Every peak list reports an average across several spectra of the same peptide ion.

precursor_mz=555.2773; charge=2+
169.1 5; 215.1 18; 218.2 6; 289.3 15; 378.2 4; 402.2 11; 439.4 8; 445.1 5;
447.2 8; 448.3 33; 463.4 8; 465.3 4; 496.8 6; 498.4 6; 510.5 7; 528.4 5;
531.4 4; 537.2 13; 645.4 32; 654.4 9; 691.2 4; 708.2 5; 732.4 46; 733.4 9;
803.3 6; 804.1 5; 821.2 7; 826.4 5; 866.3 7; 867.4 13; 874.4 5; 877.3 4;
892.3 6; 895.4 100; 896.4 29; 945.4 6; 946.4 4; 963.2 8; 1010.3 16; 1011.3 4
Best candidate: VDYSNEIAAK, 99%
Modifications: none; Explained intensity: 78%; From protein: Valine--tRNA ligase (vas2, O75005); Position in protein: 886-895; Residues the ladder does not order: none
Fragment assignments: b(2) (215.1) | y(2) (218.2) | y(3) (289.3) | b(3) (378.2) | y(4) (402.2) | b(4)-H2O (447.2) | y(8)++ (448.3) | b(4) (465.3) | y(5) (531.4) | y(6) (645.4) | b(6)-NH3 (691.2) | b(6) (708.2) | y(7) (732.4) | y(7) isotope (733.4) | b(7)-H2O (803.3) | b(7) (821.2) | b(8)-H2O (874.4) | y(8)-H2O (877.3) | b(8) (892.3) | y(8) (895.4) | y(8) isotope (896.4) | b(9)-H2O (945.4) | b(9) (963.2) | y(9) (1010.3) | y(9) isotope (1011.3)

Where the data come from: This sample is of Schizosaccharomyces pombe origin. These are CID spectra. Expect fragment mass errors of up to 0.5 m/z.